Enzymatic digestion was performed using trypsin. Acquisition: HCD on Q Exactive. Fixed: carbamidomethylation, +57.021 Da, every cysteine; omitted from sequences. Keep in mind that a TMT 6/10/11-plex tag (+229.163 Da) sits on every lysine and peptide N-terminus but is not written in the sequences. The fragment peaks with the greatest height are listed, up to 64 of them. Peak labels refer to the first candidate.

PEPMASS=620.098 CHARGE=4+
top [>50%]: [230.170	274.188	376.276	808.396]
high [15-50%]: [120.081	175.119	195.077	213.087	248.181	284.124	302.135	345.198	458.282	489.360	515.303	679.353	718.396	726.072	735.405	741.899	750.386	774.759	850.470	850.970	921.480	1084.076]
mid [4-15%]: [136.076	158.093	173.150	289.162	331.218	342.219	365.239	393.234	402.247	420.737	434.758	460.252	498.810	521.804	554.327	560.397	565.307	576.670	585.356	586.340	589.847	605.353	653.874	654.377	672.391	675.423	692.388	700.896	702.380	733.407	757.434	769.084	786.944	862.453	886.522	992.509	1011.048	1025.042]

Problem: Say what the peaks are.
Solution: 175.119 [y1 +R], 274.188 [y2 +V], 460.252 [y4 +GE], 702.380 [y6 +LE], 521.804 [y9^2 +LAR], 576.670 [y13^3], 393.234 [b1 +Y], 750.386 [b4 +LED], 554.327 [b5^2 +K], 589.847 [b6^2 +A], 653.874 [b7^2 +Q], 718.396 [b8^2 +E], 692.388 [b14^3], 735.405 [b15^3 +E], 158.093 [y1-NH3], 420.737 [y7-H2O^2], 365.239 [a1], 672.391 [int DKAQ], 136.076 [immonium Y], 230.170 [tag ion], 654.377 [b7^2 M+1]

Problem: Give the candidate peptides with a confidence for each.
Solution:
* YLEDKAQELARLEGEVR	very strong

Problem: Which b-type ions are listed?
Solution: b1, b4, b5, b6, b7, b8, b14 and b15.

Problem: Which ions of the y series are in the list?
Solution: y1, y2, y4, y6, y9 and y13.